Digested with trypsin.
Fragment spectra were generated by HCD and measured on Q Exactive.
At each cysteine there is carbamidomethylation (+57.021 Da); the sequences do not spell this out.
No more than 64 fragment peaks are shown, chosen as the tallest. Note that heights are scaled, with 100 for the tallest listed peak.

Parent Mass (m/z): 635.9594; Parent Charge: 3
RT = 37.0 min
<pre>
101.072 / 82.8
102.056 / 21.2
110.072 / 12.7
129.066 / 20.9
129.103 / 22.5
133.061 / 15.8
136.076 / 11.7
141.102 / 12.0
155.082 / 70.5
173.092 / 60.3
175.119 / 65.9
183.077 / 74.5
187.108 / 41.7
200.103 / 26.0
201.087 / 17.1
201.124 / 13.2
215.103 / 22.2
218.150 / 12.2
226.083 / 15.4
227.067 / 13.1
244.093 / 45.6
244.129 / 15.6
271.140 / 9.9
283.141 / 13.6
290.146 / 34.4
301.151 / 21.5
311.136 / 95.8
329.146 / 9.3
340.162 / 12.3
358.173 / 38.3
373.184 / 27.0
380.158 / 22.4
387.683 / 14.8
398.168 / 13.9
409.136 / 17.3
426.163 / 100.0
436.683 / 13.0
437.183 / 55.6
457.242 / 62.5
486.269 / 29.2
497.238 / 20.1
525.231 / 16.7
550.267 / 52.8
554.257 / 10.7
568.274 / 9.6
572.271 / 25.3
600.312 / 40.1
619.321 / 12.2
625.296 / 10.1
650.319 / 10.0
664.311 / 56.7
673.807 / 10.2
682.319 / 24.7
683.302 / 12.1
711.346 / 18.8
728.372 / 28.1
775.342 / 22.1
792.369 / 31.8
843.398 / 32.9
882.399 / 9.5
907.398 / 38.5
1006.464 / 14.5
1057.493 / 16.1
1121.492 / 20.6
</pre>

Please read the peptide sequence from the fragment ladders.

Taking the precursor at m/z 635.9594 with its charge of 3+, we get a neutral mass of 1904.856 Da.

y series, read from the C-terminus, starting from water plus a proton (19.018):
y1 175.119: +156.101 = R
y2 290.146: +115.027 = D
y3 437.183: +147.037 = M(+15.99)
y4 550.267: +113.084 = L/I
y5 664.311: +114.044 = N
y6 792.369: +128.058 = Q
y7 907.398: +115.029 = D
y8 1006.464: +99.066 = V
y9 1121.492: +115.028 = D
Going from the last y ion to the whole peptide (MH+): 784.37 = a gap, left open

b ladder from the N-terminus, baseline proton = 1.007:
b2 201.087: +200.080 = a mass that would fit A + E
b3 329.146: +128.059 = Q

From b 329.146, y 1121.492 and the neutral mass: 456.23 = a gap, left open

Result: [200.080 Da]Q[456.23 Da]DVDQNLM[+15.9949]DR, incomplete where a mass is shown. Leu and Ile weigh the same, so both are written L.

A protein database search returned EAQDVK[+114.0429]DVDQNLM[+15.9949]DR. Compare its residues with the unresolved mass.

200.080 = EA (calculated 200.080)
456.23 = DVK[+114.0429] (calculated 456.233)
Its calculated mass is 1904.853 Da, and the precursor gives 1904.856.

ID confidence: 99%
Peak identities: 101.072 (imm Q); 102.056 (a1); 173.092 (a2); 175.119 (y1); 183.077 (b2-18); 187.108 (internal-DV-28); 200.103 (internal-AQ); 201.087 (b2); 215.103 (internal-DV); 244.093 (internal-QD); 290.146 (y2); 301.151 (a3); 311.136 (b3-18); 329.146 (b3); 358.173 (internal-K[+114.0429]D); 373.184 (y3-64); 387.683 (y6-18(2+)); 426.163 (b4-18); 437.183 (y3); 457.242 (internal-DVK[+114.0429]); 486.269 (y4-64); 525.231 (b5-18); 550.267 (y4); 572.271 (internal-DVK[+114.0429]D); 600.312 (y5-64); 650.319 (y10-64(2+)); 664.311 (y5); 673.807 (y10-17(2+)); 682.319 (y10(2+)); 728.372 (y6-64); 775.342 (y6-17); 792.369 (y6); 843.398 (y7-64); 882.399 (b7-18); 907.398 (y7); 1006.464 (y8); 1057.493 (y9-64); 1121.492 (y9)